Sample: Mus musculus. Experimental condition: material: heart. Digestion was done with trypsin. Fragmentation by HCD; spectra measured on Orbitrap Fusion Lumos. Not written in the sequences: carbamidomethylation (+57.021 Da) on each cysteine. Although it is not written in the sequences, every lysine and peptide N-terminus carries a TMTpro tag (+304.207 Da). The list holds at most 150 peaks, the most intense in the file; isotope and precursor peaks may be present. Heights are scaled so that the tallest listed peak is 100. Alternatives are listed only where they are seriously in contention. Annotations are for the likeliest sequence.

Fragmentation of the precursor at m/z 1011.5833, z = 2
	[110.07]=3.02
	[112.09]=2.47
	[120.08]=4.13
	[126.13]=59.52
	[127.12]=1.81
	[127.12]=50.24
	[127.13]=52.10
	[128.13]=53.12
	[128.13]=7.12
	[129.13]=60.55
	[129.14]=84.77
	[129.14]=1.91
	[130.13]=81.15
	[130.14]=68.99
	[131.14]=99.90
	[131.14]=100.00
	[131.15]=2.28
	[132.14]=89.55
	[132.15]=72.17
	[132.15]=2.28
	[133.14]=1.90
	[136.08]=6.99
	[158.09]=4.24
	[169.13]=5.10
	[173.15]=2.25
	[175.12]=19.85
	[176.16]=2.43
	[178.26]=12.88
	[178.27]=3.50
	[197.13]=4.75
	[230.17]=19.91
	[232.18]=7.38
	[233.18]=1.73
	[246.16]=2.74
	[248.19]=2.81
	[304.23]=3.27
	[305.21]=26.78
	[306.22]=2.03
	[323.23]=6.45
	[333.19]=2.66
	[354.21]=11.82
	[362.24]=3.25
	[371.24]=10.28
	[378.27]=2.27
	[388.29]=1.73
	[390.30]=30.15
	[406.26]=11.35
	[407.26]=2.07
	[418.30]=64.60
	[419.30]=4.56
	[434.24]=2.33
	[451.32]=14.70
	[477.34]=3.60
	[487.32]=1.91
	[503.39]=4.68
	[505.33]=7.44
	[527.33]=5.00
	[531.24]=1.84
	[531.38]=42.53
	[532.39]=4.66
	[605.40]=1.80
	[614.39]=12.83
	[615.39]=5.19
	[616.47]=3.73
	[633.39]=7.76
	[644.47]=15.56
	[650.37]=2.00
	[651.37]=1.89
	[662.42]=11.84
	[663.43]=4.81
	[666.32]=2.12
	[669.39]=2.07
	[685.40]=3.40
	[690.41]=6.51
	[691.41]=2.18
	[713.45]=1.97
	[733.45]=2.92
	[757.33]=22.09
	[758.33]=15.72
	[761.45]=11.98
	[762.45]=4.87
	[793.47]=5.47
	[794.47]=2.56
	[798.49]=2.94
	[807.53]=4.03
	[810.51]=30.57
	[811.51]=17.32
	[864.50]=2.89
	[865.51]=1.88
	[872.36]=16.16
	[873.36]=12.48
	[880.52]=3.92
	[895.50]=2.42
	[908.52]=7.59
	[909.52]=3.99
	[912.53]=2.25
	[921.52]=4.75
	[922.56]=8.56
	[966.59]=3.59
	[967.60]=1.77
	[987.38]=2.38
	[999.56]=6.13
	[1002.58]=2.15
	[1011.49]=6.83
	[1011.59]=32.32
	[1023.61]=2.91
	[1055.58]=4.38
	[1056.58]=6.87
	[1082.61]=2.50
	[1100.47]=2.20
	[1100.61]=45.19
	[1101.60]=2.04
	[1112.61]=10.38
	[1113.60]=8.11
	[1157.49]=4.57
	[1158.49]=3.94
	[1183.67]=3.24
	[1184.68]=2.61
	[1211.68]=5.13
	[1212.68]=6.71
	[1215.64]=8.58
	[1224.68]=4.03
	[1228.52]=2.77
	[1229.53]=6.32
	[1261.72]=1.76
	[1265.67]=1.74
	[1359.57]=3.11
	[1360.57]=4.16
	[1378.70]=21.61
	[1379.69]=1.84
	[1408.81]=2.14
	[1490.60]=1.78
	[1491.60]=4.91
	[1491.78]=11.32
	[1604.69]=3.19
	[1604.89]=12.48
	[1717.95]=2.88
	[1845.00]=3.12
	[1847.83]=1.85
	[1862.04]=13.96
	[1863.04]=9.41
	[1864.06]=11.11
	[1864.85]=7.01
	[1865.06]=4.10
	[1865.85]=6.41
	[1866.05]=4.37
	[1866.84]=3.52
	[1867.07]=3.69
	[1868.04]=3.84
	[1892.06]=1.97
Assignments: 112.09 R-NH3 immonium, 126.13 reporter ion, 127.12 reporter ion, 127.12 reporter ion, 127.13 reporter ion, 128.13 reporter ion, 128.13 reporter ion, 129.13 reporter ion, 129.14 reporter ion, 129.14 reporter ion, 130.13 reporter ion, 130.14 reporter ion, 131.14 reporter ion, 131.14 reporter ion, 131.15 reporter ion, 132.14 reporter ion, 132.15 reporter ion, 132.15 reporter ion, 133.14 reporter ion, 136.08 Y immonium, 158.09 y1-NH3, 169.13 internal VP-CO, 175.12 y1, 197.13 internal VP, 305.21 whole tag, 306.22 whole tag M+1, 354.21 y3-NH3, 371.24 y3, 390.30 a1, 418.30 b1, 419.30 b1 M+1, 503.39 a2, 527.33 y5, 531.38 b2, 532.39 b2 M+1, 616.47 a3, 644.47 b3, 685.40 y7, 798.49 y8, 807.53 b4, 895.50 y9-NH3, 912.53 y9, 922.56 b5, 999.56 y10, 1002.58 p-H2O++, 1023.61 b6, 1082.61 y11-H2O, 1100.61 y11, 1101.60 y11 M+1, 1215.64 y12, 1224.68 b8, 1378.70 y13, 1408.81 b10, 1491.78 y14
Peptide call: LLIYDTSNLASGVPVR
Estimated probability: 99%
PTMs: only the fixed ones; Molecular formula: C85[13C]7H153N21[15N]2O27; Theoretical neutral mass: 2021.1482 Da; Residues whose order the peaks leave open: G12-V13, P14-V15